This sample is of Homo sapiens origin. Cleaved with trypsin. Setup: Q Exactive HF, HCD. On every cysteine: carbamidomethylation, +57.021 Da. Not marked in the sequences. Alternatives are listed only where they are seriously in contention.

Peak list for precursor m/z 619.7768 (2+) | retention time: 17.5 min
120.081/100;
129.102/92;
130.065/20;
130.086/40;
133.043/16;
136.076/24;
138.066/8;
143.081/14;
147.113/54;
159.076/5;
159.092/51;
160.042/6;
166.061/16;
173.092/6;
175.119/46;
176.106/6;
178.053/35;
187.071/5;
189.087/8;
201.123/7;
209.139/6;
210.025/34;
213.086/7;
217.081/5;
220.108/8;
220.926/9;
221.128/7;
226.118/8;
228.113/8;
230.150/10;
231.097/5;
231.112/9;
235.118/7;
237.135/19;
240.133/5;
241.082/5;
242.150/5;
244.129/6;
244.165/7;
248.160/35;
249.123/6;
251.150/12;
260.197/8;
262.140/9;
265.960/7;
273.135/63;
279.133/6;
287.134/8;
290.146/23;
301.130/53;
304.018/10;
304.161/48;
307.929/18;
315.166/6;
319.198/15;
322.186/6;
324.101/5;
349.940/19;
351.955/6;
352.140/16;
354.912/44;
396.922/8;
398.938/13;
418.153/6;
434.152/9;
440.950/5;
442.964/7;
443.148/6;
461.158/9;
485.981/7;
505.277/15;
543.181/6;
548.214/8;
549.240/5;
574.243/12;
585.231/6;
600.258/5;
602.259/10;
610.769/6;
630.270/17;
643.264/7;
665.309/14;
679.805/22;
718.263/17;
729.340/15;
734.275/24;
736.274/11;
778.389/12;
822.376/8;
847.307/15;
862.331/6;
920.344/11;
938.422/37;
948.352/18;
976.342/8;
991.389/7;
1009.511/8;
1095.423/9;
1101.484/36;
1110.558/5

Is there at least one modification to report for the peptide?
None.

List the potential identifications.
- HYCLCWATK - 99%

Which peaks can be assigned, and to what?
- 147.113: y1
- 248.160: y2
- 319.198: y3
- 505.277: y4
- 665.309: y5
- 778.389: y6
- 938.422: y7
- 1101.484: y8
- 301.130: b2
- 461.158: b3
- 574.243: b4
- 734.275: b5
- 991.389: b7
- 129.102: y1-H2O
- 130.086: y1-NH3
- 230.150: y2-H2O
- 443.148: b3-H2O
- 273.135: a2
- 610.769: parent-H2O^2
- 418.153: internal CWA
- 434.152: internal CLC
- 133.043: imm C(cam)
- 136.076: imm Y
- 159.092: imm W

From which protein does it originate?
Leucine carboxyl methyltransferase 1 (LCMT1, Q9UIC8), residues 314 to 322.

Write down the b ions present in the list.
b2, b3, b4, b5 and b7.